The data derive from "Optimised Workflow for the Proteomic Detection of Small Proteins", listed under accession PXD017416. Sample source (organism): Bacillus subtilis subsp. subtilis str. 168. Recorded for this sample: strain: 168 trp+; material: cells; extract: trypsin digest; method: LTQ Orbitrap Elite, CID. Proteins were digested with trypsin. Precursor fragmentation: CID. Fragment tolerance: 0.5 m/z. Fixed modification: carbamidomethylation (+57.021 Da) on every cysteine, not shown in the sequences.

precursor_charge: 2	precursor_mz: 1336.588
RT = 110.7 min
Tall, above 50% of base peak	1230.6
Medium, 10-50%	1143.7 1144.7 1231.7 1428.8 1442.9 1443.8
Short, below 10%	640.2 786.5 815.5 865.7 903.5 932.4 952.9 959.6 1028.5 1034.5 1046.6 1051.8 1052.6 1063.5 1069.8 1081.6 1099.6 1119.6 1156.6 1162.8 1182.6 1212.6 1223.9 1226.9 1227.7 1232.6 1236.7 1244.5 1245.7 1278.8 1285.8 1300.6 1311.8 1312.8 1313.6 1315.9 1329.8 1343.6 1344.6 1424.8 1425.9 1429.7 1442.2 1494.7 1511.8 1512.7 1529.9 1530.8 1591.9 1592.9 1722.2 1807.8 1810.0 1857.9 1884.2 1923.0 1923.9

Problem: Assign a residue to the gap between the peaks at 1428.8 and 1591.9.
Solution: Difference 163.1, in line with tyrosine (Y) (residue mass 163.1).

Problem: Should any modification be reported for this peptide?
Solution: No reportable modification.

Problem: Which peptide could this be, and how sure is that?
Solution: MIETFQDSEYVVSPSGSCTTMFR - 99%

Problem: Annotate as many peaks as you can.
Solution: y6 at 815.5, y8 at 959.6, y9 at 1046.6, y10 at 1143.7, y11 at 1230.6, y12 at 1329.8, y13 at 1428.8, y14 at 1591.9, y17 at 1923.0, b9 at 1081.6, b12 at 1442.9, b13 at 1529.9, b17 at 1857.9, y11-H2O at 1212.6, y12-H2O at 1311.8, b12-H2O at 1424.8, b13-H2O at 1511.8, y10 isotope at 1144.7, y11 isotope at 1231.7, y13 isotope at 1429.7, b12 isotope at 1443.8, b13-H2O isotope at 1512.7, b13 isotope at 1530.8, y14 isotope at 1592.9, y17 isotope at 1923.9